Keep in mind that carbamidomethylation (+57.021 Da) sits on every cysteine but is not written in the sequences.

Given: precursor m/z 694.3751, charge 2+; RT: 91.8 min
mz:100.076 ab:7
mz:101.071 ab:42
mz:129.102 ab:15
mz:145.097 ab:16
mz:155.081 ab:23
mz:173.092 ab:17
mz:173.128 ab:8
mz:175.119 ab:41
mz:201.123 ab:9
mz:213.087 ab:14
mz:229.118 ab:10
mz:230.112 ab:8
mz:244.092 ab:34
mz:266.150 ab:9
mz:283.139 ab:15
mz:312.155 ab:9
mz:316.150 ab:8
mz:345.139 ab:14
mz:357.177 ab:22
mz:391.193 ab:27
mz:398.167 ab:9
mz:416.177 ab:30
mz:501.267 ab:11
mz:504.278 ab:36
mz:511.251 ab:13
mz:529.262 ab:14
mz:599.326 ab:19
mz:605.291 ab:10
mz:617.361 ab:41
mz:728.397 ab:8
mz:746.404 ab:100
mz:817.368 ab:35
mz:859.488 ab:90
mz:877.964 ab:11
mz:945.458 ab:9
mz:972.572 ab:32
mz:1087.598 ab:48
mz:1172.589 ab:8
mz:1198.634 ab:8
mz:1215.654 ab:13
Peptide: ATQDLIEIITDR (99%)
Mods: none | Error: +0.1 ppm | Explained intensity: 84% | Bond coverage: 9 of 11 | Source protein: Ribosomal protein S14 (GL50803_007878, E2RU83) | Residues: 71-82 | Organism: Giardia intestinalis | Precursor neutral mass: 1386.736 Da | Termini: one end was not made by the enzyme | Residues whose order the peaks leave open: A1-T2, T10-D11
Assignments:
101.071: Imm-Q
145.097: a2
155.081: b2-H2O
173.092: b2
175.119: y1
201.123: internal DL-CO
229.118: internal DL
230.112: internal TQ
244.092: internal QD
283.139: b3-H2O
345.139: internal TQD
357.177: internal QDL
391.193: y3
398.167: b4-H2O
416.177: b4
501.267: a5
504.278: y4
511.251: b5-H2O
529.262: b5
599.326: y10-H2O^2+
617.361: y5
728.397: y6-H2O
746.404: y6
859.488: y7
972.572: y8
1087.598: y9
1198.634: y10-NH3
1215.654: y10

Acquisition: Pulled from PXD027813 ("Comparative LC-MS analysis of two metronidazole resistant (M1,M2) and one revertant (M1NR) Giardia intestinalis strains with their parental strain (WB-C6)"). Derived from Giardia lamblia ATCC 50803. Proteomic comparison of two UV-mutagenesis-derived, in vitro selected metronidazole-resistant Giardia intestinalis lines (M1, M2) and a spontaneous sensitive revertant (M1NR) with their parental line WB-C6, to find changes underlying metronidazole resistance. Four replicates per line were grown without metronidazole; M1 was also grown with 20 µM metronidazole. The sample: material: trophozoite cells; medium: TYI-S-33; strain: WB-C6; genotype: parental, metronidazole sensitive. Digestion was done with trypsin. These are HCD spectra acquired on Q Exactive Plus.